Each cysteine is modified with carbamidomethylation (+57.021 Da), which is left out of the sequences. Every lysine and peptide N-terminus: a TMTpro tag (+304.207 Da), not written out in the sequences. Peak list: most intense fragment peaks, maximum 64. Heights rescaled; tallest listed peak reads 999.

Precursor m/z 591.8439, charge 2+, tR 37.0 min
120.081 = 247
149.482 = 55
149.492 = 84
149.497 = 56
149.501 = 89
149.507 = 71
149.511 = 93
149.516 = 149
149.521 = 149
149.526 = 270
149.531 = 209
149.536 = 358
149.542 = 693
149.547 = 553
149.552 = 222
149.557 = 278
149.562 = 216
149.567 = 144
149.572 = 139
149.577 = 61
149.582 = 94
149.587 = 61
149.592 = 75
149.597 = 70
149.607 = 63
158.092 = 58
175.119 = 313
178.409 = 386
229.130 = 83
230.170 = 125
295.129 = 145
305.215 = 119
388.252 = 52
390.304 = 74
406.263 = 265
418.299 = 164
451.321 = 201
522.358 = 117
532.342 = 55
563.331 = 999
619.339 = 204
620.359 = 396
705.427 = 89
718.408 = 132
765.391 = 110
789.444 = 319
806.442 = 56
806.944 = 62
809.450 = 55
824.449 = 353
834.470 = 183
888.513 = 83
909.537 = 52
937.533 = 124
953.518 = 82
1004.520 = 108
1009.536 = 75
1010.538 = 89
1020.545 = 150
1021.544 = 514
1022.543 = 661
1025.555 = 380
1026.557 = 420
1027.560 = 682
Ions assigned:
175.119	y1
563.331	y5
765.391	y7
418.299	b1
620.359	b3
824.449	b5
937.533	b6
158.092	y1-NH3
229.130	y2-NH3
806.442	b5-H2O
390.304	a1
909.537	a6
120.081	immonium F
305.215	whole tag
Candidate peptides:
#1 ISDFGLAR | 99%
Mods: only the fixed ones | Monoisotopic mass: 1181.6729 Da | Precursor error: +0.3 ppm | Backbone bonds with an ion: 5 of 7 | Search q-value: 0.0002 | Protein match: Interleukin-1 receptor-associated kinase 4 (IRAK4, Q9NWZ3) | Organism: Homo sapiens | Precursor neutral mass: 1181.673 Da

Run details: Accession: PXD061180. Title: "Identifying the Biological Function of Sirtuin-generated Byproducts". The sample was taken from Homo sapiens. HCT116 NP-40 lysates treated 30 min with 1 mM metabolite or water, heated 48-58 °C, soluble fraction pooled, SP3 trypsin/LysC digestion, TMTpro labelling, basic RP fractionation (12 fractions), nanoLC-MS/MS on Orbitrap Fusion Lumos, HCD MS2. Recorded for this sample: strain: HCT116; material: cell lysate; extract: soluble fraction after 48-58 °C heat gradient; multiplexed treatments: water control, O-acetyl-ADP-ribose, ADP-ribose, nicotinamide, NAD, AMP (1 mM each). Digestion: trypsin. Acquisition: HCD on Orbitrap Fusion Lumos.